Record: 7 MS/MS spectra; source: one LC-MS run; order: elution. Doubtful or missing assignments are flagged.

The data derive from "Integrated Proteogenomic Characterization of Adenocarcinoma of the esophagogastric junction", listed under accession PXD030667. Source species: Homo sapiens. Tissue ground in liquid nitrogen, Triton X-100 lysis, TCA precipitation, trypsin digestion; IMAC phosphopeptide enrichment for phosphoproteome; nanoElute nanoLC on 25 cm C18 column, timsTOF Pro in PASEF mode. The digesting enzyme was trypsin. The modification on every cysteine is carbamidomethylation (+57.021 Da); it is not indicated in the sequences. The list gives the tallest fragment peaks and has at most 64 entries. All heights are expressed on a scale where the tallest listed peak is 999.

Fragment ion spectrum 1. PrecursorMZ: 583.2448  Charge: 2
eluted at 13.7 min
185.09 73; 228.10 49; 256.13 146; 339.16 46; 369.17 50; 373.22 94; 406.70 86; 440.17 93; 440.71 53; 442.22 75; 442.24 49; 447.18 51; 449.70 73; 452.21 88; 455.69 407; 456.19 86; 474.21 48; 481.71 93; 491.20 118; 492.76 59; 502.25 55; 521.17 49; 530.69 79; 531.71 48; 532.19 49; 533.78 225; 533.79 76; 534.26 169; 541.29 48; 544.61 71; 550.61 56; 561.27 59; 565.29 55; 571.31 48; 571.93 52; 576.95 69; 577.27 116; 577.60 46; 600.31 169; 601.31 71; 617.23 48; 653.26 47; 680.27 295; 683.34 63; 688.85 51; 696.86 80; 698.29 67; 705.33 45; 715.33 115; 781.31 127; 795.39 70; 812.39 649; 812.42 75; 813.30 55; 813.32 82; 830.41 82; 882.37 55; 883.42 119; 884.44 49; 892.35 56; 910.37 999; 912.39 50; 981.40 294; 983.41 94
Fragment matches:
373.22 → y3 +PTR
698.29 → y6 +SAS(ph)
813.32 → y7 +D
910.37 → y8 +P
455.69 → y8^2+
981.40 → y9 +A
491.20 → y9^2+
185.09 → b2 +SP
256.13 → b3 +A
442.24 → y4-H3PO4
600.31 → y6-H3PO4
680.27 → y6-H2O
715.33 → y7-H3PO4
812.39 → y8-H3PO4
892.35 → y8-H2O
406.70 → y8-H3PO4^2+
883.42 → y9-H3PO4
442.22 → y9-H3PO4^2+
534.26 → prec-H3PO4^2+
Best match: SPAPDSAS(ph)PTR, probability 95%

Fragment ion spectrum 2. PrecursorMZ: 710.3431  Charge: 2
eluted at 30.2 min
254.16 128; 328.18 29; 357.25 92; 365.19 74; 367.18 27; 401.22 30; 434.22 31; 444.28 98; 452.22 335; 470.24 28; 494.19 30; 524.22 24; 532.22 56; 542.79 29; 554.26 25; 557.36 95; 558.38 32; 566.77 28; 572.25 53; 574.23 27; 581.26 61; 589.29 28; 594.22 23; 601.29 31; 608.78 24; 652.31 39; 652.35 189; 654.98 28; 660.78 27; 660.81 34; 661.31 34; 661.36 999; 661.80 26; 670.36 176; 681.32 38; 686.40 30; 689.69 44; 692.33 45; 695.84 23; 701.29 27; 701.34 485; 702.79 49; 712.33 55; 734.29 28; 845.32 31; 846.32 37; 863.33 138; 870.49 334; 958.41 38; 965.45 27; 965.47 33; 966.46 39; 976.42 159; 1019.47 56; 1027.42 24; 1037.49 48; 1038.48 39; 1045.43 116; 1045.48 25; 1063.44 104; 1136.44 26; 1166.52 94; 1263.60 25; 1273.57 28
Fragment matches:
357.25 → y3 +PIK
444.28 → y4 +S
557.36 → y5 +I
686.40 → y6 +E
870.49 → y8 +PS
1037.49 → y9 +S(ph)
1166.52 → y10 +E
1263.60 → y11 +P
254.16 → b2 +RP
734.29 → b6
863.33 → b7 +E
976.42 → b8 +I
1063.44 → b9 +S
532.22 → b9^2+
1273.57 → b11 +PI
1019.47 → y9-H2O
365.19 → b3-H2O
452.22 → b4-H3PO4
845.32 → b7-H2O
846.32 → b7-NH3
958.41 → b8-H2O
965.47 → b9-H3PO4
1045.43 → b9-H2O
572.25 → b10-NH3^2+
661.36 → prec-H3PO4^2+
701.34 → prec-H2O^2+
Best match: RPES(ph)PSEISPIK, probability 99%

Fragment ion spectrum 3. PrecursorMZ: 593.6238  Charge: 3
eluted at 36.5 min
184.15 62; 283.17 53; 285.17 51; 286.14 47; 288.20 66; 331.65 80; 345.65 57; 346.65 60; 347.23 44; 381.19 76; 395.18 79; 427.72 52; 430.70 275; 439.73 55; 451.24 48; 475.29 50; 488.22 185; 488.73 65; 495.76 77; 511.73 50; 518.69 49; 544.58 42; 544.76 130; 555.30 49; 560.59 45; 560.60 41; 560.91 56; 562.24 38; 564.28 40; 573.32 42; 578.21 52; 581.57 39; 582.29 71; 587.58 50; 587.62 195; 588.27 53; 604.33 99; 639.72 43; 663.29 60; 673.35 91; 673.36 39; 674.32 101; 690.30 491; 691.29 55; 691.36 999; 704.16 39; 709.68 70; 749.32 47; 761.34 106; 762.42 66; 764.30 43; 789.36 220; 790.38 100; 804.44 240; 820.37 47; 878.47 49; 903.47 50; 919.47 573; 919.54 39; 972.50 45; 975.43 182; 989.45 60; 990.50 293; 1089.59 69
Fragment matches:
347.23 → y3 +SLK
475.29 → y4 +Q
604.33 → y5 +E
691.36 → y6 +S
804.44 → y7 +L
919.47 → y8 +D
990.50 → y9 +A
495.76 → y9^2+
1089.59 → y10 +V
690.30 → b6
345.65 → b6^2+
789.36 → b7 +V
395.18 → b7^2+
430.70 → b8^2+ +A
975.43 → b9 +D
488.22 → b9^2+
544.76 → b10^2+ +L
588.27 → b11^2+ +S
673.35 → y6-H2O
674.32 → y6-NH3
972.50 → y9-H2O
762.42 → b8-H3PO4
587.62 → prec-H2O^3+
286.14 → internal VAD
Best match: KHSS(ph)GIVADLSEQSLK, probability 50% or KHS(ph)SGIVADLSEQSLK, probability 50%

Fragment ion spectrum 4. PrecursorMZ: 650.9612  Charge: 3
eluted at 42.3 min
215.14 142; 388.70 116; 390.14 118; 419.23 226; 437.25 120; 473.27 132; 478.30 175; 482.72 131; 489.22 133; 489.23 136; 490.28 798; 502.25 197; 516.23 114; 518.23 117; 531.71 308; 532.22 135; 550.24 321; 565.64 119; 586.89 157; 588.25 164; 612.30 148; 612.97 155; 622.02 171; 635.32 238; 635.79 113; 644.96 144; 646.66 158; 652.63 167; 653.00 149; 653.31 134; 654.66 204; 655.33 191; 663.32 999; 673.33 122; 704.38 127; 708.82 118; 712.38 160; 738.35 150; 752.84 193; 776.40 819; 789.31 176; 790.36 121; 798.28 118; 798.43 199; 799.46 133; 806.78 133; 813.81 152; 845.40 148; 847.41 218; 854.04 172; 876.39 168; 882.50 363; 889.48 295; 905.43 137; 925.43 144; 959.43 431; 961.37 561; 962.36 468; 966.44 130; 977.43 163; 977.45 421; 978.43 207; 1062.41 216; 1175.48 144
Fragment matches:
789.31 → y7
961.37 → y9 +GD
1062.41 → y10 +T
531.71 → y10^2+
1175.48 → y11 +L
588.25 → y11^2+
550.24 → b6
663.32 → b7 +I
776.40 → b8 +I
388.70 → b8^2+
889.48 → b9 +L
708.82 → b14^2+
482.72 → y10-H3PO4^2+
635.79 → y12-H2O^2+
532.22 → b6-H2O
635.32 → a7
644.96 → prec-H2O^3+
Best match: HGSGPNIILTGDSS(ph)PGFSK, probability 55% or HGSGPNIILTGDS(ph)SPGFSK, probability 30%

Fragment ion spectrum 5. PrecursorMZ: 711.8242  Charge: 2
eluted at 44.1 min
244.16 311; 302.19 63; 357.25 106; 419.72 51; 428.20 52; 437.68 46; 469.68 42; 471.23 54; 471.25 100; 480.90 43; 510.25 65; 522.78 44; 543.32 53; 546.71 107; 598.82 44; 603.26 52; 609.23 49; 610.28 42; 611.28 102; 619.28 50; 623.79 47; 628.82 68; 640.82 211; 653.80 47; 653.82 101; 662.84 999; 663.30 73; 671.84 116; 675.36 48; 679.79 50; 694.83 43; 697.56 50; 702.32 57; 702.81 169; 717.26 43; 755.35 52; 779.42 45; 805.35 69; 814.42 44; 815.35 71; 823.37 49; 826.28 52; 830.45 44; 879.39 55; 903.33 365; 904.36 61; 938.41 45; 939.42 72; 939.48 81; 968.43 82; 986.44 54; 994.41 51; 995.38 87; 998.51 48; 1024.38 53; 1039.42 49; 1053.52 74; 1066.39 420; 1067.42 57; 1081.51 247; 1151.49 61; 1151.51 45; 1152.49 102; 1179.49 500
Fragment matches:
244.16 → y2 +PK
357.25 → y3 +I
998.51 → y7
717.26 → b5
903.33 → b6 +W
1066.39 → b7 +Y
1179.49 → b8 +I
619.28 → b5-H3PO4
805.35 → b6-H3PO4
968.43 → b7-H3PO4
1081.51 → b8-H3PO4
1151.49 → a8
662.84 → prec-H3PO4^2+
702.81 → prec-H2O^2+
Best match: RTS(ph)YEWYIPK, probability 75% or RT(ph)SYEWYIPK, probability 25%

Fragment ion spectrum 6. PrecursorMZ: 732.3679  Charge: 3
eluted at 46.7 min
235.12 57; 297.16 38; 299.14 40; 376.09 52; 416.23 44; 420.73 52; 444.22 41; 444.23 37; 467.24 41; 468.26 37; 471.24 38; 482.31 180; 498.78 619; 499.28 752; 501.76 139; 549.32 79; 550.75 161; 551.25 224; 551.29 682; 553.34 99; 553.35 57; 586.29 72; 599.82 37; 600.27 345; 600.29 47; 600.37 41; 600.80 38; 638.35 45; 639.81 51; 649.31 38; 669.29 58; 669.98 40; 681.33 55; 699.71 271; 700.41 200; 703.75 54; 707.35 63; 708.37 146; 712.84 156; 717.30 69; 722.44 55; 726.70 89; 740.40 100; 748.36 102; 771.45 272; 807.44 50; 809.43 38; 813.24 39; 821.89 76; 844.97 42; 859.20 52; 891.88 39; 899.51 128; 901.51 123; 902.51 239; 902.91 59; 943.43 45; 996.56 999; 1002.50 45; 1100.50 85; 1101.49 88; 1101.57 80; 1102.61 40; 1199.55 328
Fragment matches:
482.31 → y4
553.34 → y5 +A
700.41 → y6 +F
771.45 → y7 +A
899.51 → y9 +GA
996.56 → y10 +P
498.78 → y10^2+
717.30 → b6
1100.50 → b11
550.75 → b11^2+
1199.55 → b12 +V
600.27 → b12^2+
712.84 → b15^2+ +PGA
748.36 → b16^2+ +A
821.89 → b17^2+ +F
809.43 → y17-NH3^2+
844.97 → y18-NH3^2+
376.09 → b3-NH3
1002.50 → b11-H3PO4
501.76 → b11-H3PO4^2+
1101.57 → b12-H3PO4
551.29 → b12-H3PO4^2+
599.82 → b13-H3PO4^2+
639.81 → b13-H2O^2+
699.71 → prec-H3PO4^3+
726.70 → prec-NH3^3+
297.16 → internal QPA
499.28 → y10^2+ isotope
Best match: S(ph)PQPARPGSAAVPGAAFAPIPR, probability 90%

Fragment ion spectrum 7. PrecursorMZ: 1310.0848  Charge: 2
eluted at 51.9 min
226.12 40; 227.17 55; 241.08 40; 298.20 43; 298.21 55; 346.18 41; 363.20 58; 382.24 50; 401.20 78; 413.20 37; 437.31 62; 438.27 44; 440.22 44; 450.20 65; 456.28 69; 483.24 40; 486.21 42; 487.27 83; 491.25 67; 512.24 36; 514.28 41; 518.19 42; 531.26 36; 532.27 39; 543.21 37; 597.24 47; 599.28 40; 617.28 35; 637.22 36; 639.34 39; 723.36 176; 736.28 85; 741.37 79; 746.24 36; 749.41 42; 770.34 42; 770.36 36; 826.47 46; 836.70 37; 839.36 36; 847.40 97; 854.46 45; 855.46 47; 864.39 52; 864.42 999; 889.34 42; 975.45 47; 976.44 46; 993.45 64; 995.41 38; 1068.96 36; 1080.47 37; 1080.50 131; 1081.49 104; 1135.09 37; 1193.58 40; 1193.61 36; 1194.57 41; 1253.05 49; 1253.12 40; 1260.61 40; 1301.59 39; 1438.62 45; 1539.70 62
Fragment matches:
363.20 → y3 +STR
491.25 → y4 +Q
864.42 → y7 +PEF
993.45 → y8 +E
1080.50 → y9 +S
1193.58 → y10 +L
298.21 → b3 +AIL
456.28 → b5 +AS
839.36 → b8 +ESS(ph)
1081.49 → b10 +IE
1539.70 → b14
847.40 → y7-NH3
975.45 → y8-H2O
976.44 → y8-NH3
438.27 → b5-H2O
741.37 → b8-H3PO4
854.46 → b9-H3PO4
1301.59 → prec-NH3^2+
401.20 → internal LASE
855.46 → b9-H3PO4 isotope
Best match: AILASESS(ph)IETEDLSEPEFQSTR, probability 50% or AILASES(ph)SIETEDLSEPEFQSTR, probability 40% or AILAS(ph)ESSIETEDLSEPEFQSTR, probability 10%